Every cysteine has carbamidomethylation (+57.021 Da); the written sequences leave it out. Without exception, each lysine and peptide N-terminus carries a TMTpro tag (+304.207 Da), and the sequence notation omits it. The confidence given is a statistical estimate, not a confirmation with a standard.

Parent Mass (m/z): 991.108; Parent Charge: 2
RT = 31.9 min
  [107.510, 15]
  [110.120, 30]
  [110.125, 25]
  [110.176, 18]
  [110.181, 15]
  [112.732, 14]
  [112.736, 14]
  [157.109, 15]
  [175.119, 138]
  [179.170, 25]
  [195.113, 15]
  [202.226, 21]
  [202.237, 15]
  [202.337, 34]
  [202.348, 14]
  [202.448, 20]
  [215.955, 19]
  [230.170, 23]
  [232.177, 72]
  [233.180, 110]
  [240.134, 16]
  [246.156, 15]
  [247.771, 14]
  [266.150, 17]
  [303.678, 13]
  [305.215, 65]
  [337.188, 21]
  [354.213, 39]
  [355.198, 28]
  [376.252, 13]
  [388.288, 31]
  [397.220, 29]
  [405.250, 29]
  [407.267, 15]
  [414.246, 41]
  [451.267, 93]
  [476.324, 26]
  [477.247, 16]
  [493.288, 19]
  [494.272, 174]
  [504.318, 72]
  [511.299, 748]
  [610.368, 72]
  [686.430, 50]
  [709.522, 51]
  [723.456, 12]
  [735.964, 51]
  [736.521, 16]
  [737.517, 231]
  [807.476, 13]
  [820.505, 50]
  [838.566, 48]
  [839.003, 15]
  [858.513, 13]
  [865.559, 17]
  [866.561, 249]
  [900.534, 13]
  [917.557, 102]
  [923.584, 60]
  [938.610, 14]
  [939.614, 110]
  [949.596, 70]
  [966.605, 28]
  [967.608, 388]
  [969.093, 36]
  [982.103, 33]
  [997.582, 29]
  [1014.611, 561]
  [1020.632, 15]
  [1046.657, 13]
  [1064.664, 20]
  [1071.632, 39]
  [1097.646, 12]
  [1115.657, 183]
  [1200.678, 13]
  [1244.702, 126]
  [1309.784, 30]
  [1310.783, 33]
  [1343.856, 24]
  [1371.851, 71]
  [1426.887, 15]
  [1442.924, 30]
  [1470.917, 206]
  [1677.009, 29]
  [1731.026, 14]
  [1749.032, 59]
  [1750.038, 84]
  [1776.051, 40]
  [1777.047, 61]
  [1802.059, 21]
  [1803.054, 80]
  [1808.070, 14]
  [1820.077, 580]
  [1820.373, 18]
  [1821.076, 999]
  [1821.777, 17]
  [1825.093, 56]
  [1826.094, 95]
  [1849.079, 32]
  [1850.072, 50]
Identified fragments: 157.109 = y(1)-H2O, 175.119 = y(1), 195.113 = int(PP), 240.134 = int(PAA), 246.156 = y(2), 266.150 = int(PPA), 305.215 = whole tag, 337.188 = int(PPAA), 397.220 = y(4)-NH3, 405.250 = int(PPPL), 407.267 = int(PPLV), 414.246 = y(4), 494.272 = y(5)-NH3, 504.318 = int(PPPLV), 511.299 = y(5), 610.368 = y(6), 686.430 = b(7)^2+, 709.522 = a(1), 723.456 = y(7), 735.964 = b(8)^2+, 737.517 = b(1), 820.505 = y(8), 838.566 = a(2), 866.561 = b(2), 900.534 = y(9)-NH3, 917.557 = y(9), 939.614 = a(3), 949.596 = b(3)-H2O, 967.608 = b(3), 982.103 = parent-H2O^2+, 997.582 = y(10)-NH3, 1014.611 = y(10), 1046.657 = b(4)-H2O, 1064.664 = b(4), 1097.646 = y(11)-H2O, 1115.657 = y(11), 1244.702 = y(12), 1343.856 = a(7), 1371.851 = b(7), 1442.924 = a(8), 1470.917 = b(8)
Leading candidate: KETPPPLVPPAAR
Match probability: 99%
Modifications: only the fixed ones
Elemental formula: C79[13C]14H155N19[15N]4O23
Theoretical neutral mass: 1980.2017 Da
Matched intensity: 55%
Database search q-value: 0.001
Organism: Homo sapiens

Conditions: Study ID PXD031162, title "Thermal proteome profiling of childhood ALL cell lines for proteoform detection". Sample origin: Homo sapiens. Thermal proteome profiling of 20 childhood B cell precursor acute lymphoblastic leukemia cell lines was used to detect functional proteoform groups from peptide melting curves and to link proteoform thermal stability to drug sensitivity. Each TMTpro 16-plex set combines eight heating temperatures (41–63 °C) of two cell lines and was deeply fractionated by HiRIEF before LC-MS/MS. The sample: material: cells; health: childhood B cell precursor acute lymphoblastic leukemia; extract: soluble protein after heat treatment; fraction: 56. Proteins were digested with trypsin. Instrument: Q Exactive HF, HCD.